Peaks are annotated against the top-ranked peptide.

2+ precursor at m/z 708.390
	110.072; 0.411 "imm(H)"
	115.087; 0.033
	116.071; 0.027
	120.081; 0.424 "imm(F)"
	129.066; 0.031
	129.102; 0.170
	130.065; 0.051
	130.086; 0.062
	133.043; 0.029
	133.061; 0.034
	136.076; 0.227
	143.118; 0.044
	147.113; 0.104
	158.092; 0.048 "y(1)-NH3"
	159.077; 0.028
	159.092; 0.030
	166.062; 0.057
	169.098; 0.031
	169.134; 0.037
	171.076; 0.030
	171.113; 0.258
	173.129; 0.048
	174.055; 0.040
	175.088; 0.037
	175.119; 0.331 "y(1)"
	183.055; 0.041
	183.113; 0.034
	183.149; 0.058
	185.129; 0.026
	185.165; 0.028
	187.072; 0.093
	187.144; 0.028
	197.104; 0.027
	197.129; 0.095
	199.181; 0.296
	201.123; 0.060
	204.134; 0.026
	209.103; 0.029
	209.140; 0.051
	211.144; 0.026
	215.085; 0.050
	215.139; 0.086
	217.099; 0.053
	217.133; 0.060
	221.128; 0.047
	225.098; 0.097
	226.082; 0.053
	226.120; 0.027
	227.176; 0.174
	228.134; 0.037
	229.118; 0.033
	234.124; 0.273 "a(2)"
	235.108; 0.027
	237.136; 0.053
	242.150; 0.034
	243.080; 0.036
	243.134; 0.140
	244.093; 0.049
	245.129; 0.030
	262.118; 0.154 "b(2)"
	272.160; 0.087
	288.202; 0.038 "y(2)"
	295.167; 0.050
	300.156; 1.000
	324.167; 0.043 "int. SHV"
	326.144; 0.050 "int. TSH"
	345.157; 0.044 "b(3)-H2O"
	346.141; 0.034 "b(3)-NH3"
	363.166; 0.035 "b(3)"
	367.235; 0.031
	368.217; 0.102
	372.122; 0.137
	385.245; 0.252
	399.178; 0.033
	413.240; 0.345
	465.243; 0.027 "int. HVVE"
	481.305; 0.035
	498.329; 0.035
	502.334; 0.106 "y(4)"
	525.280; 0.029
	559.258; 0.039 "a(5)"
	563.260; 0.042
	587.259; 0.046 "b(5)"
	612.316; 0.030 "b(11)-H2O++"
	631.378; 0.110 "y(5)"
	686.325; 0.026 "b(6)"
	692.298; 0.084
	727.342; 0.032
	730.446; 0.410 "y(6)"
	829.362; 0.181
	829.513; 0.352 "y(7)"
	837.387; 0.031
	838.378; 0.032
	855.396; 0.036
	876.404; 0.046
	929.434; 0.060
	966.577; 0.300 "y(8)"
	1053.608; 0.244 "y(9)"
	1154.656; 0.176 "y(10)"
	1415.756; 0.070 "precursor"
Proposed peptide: NFTSHVVETLLR - fairly confident, 90%
Molecular formula: C63H102N18O19; Monoisotopic mass: 1414.7569 Da; Cleavages seen: 9 of 11; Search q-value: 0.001; Termini: one end was not made by the enzyme

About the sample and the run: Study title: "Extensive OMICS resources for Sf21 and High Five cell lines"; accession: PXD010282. Organisms in this study: Spodoptera frugiperda and Trichoplusia ni. Experimental condition: strain: Sf21; material: cells; extract: tryptic peptides, high pH reversed-phase prefractionated; method: MaxQuant Andromeda peak list, HCD FTMS. The proteins underwent trypsin digestion. Where isotope peaks gave a fragment's charge, it was converted to its singly charged m/z.